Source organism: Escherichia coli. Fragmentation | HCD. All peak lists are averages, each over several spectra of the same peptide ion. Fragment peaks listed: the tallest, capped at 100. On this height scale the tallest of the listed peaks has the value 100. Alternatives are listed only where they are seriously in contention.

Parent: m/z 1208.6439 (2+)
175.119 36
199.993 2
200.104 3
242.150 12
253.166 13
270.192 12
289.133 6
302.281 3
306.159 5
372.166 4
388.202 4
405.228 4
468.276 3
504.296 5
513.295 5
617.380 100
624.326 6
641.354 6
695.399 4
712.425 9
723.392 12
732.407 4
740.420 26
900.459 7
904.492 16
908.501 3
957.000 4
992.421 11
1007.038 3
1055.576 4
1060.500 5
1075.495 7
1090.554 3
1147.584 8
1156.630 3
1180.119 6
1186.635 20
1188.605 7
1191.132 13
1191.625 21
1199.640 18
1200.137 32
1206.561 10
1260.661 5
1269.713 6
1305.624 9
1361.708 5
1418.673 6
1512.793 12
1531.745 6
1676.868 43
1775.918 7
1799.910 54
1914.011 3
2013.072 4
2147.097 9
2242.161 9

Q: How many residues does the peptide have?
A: 22 amino acid residues.

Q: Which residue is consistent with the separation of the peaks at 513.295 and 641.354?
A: The spacing of 128.059 matches glutamine (Q), whose residue mass is 128.059.

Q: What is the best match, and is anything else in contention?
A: LRGWQVPAFTLGGEATDIVVMR
How sure: very strong, 99%

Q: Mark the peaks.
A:
175.119 y1
253.166 b2-NH3
270.192 b2
289.133 y2-NH3
306.159 y2
372.166 internal GWQ
388.202 y3-NH3
405.228 y3
504.296 y4
513.295 b4
617.380 y5
624.326 b5-NH3
641.354 b5
712.425 a6
723.392 b6-NH3
732.407 y6
740.420 b6
900.459 b17++
904.492 y8
908.501 b8
957.000 b18++
1055.576 b9
1090.554 y10
1147.584 y11
1156.630 b10
1199.640 precursor-H2O++
1200.137 precursor-NH3++
1260.661 y12
1269.713 b11
1361.708 y13
1512.793 b14
1676.868 y16
1799.910 b17
2147.097 y20
2242.161 b21

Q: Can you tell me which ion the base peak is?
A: Peak m/z 617.380 -> y5: the last 5 residues (IVVMR), charge 1+.

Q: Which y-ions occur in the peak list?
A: y1, y2, y3, y4, y5, y6, y8, y10, y11, y12, y13, y16 and y20.